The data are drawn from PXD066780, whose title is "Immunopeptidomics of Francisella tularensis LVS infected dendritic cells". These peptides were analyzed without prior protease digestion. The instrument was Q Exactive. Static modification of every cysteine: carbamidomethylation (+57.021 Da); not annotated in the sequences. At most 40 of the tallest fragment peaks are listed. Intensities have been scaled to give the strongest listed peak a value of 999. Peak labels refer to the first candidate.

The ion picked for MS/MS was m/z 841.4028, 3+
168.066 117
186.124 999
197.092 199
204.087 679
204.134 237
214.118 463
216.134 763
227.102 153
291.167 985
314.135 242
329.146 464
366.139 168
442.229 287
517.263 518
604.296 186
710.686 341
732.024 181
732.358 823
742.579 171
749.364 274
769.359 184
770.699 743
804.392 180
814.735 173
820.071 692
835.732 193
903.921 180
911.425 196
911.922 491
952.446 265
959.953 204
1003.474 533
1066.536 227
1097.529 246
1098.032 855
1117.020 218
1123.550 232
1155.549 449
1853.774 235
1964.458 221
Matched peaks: 204.13: y2 +KG, 291.17: y3 +S, 517.26: y5 +PE, 604.30: y6 +S, 911.43: y18^2+, 1097.53: y21^2+ +PFK, 732.02: y21^3+, 214.12: b2 +NV, 329.15: b3 +D, 959.95: b18^2+, 1003.47: b19^2+ +S, 197.09: b2-NH3, 186.12: a2, 820.07: p-CH4SO^3+, 835.73: p-NH3^3+, 314.14: int. SPE, 442.23: int. PESK
Interpretation: NVDPFKAVDTNRASM(ox)GQASPESKG
How sure: high, 90%
Formula: C104H168N32O39S | Calculated mass: 2521.1867 Da | Precursor error: -0.1 ppm | Cleavages seen: 7 of 23 | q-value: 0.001 | Measured neutral mass: 2521.187 Da | Order taken from the database: N1-V2, P4-K6, A7-A18, P20-E21, K23-G24